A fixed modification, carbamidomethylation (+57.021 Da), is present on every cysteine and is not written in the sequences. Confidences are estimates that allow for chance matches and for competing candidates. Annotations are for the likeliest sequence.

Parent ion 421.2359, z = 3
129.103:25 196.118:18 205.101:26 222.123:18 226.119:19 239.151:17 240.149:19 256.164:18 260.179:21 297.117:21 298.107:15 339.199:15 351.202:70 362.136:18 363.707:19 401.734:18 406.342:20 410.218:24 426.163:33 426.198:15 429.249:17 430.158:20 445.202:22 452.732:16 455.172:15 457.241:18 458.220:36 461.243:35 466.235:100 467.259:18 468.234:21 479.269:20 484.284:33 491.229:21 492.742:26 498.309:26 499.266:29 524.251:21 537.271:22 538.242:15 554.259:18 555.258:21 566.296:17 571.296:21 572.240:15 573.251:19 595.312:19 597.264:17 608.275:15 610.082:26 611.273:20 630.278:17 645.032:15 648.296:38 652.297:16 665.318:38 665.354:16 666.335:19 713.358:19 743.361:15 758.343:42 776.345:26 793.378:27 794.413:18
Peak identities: 351.202 y3+, 466.235 y4+, 537.271 y5+, 665.318 y6+, 793.378 y7+, 461.243 y8++, 129.103 y1-H2O+, 648.296 y6-NH3+, 776.345 y7-NH3+, 452.732 y8-NH3++, 566.296 y10-NH3++, 484.284 internal LNKQ
Interpretation: ILNKQQADFGK [99%]
Modified residues: none; Molecular formula: C56H92N16O17; Calculated monoisotopic mass: 1260.6826 Da; Backbone bonds with an ion: 6 of 10; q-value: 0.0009; Observed mass: 1260.686 Da; Order not shown by the fragments: I1-N3, F9-K11

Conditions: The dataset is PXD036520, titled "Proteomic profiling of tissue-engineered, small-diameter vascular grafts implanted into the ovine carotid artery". The sample was obtained from Ovis aries. Proteomic profiling of biodegradable small-diameter tissue-engineered vascular grafts explanted from the sheep carotid artery after long-term implantation, to find molecular signatures of graft remodelling or failure. Grafts are compared with intact contralateral carotid arteries from the same animals. Digestion of the proteins employed trypsin. Data acquired on timsTOF Pro.